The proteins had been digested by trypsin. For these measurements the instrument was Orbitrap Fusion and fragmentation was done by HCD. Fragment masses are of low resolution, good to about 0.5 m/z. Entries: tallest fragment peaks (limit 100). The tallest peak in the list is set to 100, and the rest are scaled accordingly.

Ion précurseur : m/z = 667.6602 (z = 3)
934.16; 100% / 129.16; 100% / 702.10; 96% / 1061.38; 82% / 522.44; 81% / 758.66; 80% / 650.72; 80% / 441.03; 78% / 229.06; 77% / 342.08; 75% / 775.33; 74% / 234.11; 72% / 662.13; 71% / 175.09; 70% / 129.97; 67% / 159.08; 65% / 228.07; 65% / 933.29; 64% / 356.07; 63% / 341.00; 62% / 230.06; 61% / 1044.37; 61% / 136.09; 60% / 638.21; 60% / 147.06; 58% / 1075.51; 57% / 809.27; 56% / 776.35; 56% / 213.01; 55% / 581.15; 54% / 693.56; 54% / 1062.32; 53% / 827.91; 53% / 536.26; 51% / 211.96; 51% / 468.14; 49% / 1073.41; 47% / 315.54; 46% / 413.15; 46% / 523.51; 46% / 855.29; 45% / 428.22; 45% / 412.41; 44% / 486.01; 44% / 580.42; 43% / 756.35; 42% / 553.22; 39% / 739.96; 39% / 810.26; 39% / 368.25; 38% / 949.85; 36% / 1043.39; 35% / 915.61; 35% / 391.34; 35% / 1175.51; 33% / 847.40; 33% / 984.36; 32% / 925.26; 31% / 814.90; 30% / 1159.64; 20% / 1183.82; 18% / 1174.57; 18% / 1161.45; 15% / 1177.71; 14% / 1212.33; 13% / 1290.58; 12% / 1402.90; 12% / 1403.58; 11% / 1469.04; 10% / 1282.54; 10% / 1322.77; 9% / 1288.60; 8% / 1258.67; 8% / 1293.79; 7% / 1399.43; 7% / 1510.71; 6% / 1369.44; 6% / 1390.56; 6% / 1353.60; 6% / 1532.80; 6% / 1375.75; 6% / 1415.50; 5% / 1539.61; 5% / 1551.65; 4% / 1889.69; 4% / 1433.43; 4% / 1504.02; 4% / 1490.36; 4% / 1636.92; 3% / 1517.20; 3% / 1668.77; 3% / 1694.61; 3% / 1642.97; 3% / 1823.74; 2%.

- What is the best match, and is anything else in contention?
  - QEDLLNNIQSAHQEFSK 0.99

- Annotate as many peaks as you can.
  y1 (147.06); y2 (234.11); b3-17 (356.07); b4-18 or y12^3 (468.14); b4 (486.01); y5 (638.21); y12^2 (702.10); y13^2 (758.66); y6 (775.33); b7-18 (809.27); y14^2 (814.90); y8 (933.29); y9 (1061.38); y9 13C (1062.32); y10 (1174.57); y11 (1288.60)

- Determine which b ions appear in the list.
  b4.

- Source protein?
  Programmed cell death 6-interacting protein (pdcd6ip, Q9W6C5), residues 621 to 637 (not unique: other genes encoding it, 1).

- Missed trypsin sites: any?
  None present.